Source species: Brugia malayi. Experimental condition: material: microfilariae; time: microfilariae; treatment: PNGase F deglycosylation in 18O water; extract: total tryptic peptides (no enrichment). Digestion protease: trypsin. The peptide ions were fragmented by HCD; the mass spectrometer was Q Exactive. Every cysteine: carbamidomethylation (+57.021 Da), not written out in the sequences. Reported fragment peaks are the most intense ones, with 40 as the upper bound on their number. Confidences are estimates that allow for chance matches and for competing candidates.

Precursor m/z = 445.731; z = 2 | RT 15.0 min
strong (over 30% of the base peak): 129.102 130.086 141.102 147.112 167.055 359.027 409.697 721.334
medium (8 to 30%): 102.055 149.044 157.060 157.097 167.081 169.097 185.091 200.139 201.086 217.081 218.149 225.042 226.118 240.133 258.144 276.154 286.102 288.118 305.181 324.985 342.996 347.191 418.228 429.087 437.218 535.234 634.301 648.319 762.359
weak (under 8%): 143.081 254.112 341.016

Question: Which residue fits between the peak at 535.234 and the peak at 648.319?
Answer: The match is leucine or isoleucine (L/I): gap 113.085, residue mass 113.084.

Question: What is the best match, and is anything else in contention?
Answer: KNLDDSAK
Match confidence: 99%

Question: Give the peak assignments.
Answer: 129.10 y1-H2O, 130.09 y1-NH3, 147.11 y1, 200.14 y2-H2O, 218.15 y2, 226.12 b2-NH3, 305.18 y3, 437.22 p-NH3 2+, 535.23 y5, 648.32 y6, 762.36 y7

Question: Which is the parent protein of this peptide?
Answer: Bm3307 (bma-unc-54.1, A0A0H5S2M8), residues 864 to 871 (not unique: other genes encoding it, 1).

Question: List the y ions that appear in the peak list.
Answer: y1, y2, y3, y5, y6 and y7.